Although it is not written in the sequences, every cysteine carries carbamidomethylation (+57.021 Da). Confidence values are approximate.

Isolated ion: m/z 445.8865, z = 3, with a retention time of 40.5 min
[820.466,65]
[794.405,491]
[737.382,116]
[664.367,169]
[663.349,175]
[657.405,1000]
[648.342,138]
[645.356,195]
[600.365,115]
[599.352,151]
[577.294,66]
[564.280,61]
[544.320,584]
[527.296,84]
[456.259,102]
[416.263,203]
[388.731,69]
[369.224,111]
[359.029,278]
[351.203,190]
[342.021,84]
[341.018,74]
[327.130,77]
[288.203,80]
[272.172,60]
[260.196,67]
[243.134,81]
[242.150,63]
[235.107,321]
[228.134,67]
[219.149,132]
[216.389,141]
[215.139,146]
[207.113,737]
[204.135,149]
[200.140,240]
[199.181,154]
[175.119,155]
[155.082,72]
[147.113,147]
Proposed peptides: {"NLHWAEESPPR": 0.80, "SLEDPYSQQIR": 0.10}
The fragments do not clearly separate these candidates.
Measured neutral mass: 1334.638 Da
Peak annotations for the leading candidate: 175.119 y1+, 272.172 y2+, 369.224 y3+, 456.259 y4+, 228.134 b2+, 200.140 a2+

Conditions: Organism of origin: Bos taurus. Proteolysis: trypsin. Instrument used: Q Exactive. Fragmentation used: HCD.